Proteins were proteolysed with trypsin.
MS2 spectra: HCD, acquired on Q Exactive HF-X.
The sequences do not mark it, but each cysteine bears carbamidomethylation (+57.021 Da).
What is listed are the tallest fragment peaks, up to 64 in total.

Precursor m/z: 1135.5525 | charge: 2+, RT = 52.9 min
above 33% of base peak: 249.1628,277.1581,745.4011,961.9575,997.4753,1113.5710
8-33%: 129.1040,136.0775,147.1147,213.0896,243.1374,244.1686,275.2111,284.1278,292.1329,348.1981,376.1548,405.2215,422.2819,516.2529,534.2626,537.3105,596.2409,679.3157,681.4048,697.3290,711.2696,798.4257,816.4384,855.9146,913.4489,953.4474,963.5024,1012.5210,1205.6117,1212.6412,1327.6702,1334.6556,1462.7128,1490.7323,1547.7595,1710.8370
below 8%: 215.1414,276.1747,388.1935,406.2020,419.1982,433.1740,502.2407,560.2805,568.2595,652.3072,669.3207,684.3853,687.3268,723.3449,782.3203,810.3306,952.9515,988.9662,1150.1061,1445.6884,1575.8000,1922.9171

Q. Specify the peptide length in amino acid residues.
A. Its length is 19 residues.

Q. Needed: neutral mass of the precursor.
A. (m/z − 1.00728) × 2 = 2269.090 Da.

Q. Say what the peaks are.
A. 129.1040: y1-H2O, 136.0775: Imm-Y, 147.1147: y1, 213.0896: internal-PD, 249.1628: a2, 275.2111: y2, 276.1747: internal-FK, 277.1581: b2, 284.1278: internal-APD, 348.1981: b3, 376.1548: internal-PDY, 422.2819: y3, 433.1740: internal-PDYG, 537.3105: y4, 560.2805: b5, 596.2409: internal-PDYGY, 684.3853: y5, 711.2696: internal-PDYGYD, 723.3449: b6, 798.4257: y6, 855.9146: y14++, 913.4489: y7, 952.9515: y16-H2O++, 953.4474: y16-NH3++, 961.9575: y16++, 988.9662: y17-NH3++, 997.4753: y17++, 1012.5210: y8, 1113.5710: y9, 1212.6412: y10, 1327.6702: y11, 1490.7323: y12, 1547.7595: y13, 1710.8370: y14, 1922.9171: y16

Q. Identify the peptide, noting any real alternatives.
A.
  LYAPDYGYDVTVDNFDFKK (99%)